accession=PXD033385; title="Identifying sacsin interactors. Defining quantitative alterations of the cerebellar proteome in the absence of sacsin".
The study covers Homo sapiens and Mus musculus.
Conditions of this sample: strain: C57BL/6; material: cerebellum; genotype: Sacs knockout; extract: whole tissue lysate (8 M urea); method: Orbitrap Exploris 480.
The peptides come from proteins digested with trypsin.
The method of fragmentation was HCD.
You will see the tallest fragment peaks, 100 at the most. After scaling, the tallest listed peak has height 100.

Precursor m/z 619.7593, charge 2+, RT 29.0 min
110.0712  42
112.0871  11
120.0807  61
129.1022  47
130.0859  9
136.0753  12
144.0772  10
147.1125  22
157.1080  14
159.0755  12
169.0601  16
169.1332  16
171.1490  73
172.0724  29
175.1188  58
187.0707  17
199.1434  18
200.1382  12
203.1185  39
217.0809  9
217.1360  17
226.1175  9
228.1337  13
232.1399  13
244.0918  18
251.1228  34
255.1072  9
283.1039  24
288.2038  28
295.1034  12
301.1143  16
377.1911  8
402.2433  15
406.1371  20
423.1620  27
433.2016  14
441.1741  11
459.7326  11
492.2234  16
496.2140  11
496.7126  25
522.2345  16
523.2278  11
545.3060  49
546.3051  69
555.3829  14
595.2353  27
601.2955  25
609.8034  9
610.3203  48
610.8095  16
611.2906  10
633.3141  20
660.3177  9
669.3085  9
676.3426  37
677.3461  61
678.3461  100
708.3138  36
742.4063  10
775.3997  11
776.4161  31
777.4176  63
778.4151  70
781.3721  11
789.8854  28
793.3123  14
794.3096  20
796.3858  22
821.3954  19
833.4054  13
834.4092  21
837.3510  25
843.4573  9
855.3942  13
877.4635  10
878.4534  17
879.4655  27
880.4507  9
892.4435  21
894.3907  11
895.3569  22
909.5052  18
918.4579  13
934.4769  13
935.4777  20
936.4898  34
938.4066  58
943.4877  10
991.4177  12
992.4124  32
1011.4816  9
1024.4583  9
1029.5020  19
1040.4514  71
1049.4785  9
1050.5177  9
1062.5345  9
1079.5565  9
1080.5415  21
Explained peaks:
| m/z | ion |
|---|---|
| 175.1188 | y1 +R |
| 232.1399 | y2 +G |
| 492.2234 | y4 +ME |
| 595.2353 | y5 +C |
| 708.3138 | y6 +L |
| 837.3510 | y7 +E |
| 938.4066 | y8 +T |
| 172.0724 | b2 +NG |
| 301.1143 | b3 +E |
| 157.1080 | y1-H2O |
| 283.1039 | b3-H2O |
| 144.0772 | a2 |
| 112.0871 | immonium R-NH3 |
Putative IDs:
- NGETELCMEGR, 90%
Modified residues: none
Molecular formula: C47H79N15O20S2
Bond coverage: 8 of 10
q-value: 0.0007
Residues whose order the peaks leave open: N1-G2, M8-E9